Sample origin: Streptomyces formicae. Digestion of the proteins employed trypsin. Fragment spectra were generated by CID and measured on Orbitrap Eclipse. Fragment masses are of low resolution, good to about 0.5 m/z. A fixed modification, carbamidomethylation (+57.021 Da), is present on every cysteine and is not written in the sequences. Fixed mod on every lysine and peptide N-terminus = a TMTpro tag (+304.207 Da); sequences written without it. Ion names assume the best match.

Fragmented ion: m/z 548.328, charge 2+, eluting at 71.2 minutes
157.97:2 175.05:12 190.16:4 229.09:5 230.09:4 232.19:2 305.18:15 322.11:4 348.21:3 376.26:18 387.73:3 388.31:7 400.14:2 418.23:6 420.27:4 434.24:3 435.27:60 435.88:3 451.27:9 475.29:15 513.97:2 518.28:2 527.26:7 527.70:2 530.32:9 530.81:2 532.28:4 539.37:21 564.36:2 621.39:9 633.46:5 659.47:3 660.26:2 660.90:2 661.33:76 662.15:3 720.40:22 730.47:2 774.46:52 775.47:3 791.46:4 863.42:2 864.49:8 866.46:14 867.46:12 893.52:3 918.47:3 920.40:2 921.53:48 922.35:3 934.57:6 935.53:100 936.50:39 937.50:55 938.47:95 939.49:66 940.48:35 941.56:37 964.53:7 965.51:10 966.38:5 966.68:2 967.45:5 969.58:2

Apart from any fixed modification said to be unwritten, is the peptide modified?
No modifications to list.

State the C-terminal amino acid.
R = arginine.

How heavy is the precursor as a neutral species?
From (m/z − 1.00728) × 2 we get 1094.641 Da.

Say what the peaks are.
y(1) (175.05), y(2)-NH3 (305.18), y(2) (322.11), a(1) (348.21), b(1) (376.26), y(3)-NH3 (418.23), y(3) (435.27), b(2) (475.29), b(3) (532.28), precursor-H2O++ (539.37), y(5) (621.39), a(4) (633.46), b(4) (661.33), b(4) iso1 (662.15), y(6) (720.40), b(5) (774.46), b(5) iso1 (775.47), a(6) (893.52), b(6) (921.53), b(6) iso1 (922.35)

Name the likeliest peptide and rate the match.
AVGELFR
Confidence: 0.99

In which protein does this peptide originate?
Putative membrane protein (KY5_2179c, A0A291Q6T7), residues 194 to 200.